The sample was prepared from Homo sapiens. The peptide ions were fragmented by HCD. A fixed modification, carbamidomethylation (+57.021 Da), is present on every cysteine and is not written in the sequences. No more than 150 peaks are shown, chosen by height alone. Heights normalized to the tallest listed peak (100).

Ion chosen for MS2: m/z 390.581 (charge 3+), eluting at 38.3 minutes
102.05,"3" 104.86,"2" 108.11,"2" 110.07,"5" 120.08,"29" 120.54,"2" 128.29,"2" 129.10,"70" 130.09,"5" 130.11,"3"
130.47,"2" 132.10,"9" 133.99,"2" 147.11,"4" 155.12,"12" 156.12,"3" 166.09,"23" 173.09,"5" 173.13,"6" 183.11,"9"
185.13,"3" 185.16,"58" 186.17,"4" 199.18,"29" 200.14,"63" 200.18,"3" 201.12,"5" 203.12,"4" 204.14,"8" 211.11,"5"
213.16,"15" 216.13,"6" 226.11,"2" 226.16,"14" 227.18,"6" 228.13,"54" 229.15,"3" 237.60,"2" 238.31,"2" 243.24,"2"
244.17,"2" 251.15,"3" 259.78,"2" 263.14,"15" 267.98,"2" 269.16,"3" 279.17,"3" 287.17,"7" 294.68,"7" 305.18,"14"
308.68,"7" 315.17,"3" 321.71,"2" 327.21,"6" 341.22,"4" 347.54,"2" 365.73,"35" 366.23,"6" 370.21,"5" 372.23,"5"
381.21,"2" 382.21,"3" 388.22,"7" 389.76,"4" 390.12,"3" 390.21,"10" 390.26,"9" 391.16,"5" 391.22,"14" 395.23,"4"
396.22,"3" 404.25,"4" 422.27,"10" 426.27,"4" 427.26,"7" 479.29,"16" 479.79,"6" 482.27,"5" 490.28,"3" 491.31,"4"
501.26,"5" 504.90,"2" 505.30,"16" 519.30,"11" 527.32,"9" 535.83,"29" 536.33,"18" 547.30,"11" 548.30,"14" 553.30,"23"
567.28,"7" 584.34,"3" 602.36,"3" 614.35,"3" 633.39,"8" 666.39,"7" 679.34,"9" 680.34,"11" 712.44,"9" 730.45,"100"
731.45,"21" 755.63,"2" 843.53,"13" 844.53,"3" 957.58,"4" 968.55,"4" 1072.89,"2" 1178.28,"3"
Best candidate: VLNLPKTVTGK - very high, 99%
Modifications: none
Formula: C53H96N14O15
Backbone bonds with an ion: 10 of 10
Stretches of unproven order: none
Peak annotations: 147.11 y1; 204.14 y2; 305.18 y3; 404.25 y4; 505.30 y5; 633.39 y6; 730.45 y7; 365.73 y7++; 843.53 y8; 422.27 y8++; 957.58 y9; 479.29 y9++; 535.83 y10++; 213.16 b2; 327.21 b3; 129.10 y1-H2O; 130.09 y1-NH3; 287.17 y3-H2O; 308.68 y6-NH3++; 712.44 y7-H2O; 527.32 y10-NH3++; 185.16 a2; 341.22 int(LNL); 426.27 int(PKTV); 584.34 int(PKTVTG); 130.11 y1-H2O isotope; 186.17 a2 isotope; 366.23 y7++ isotope; 479.79 y9++ isotope; 536.33 y10++ isotope; 731.45 y7 isotope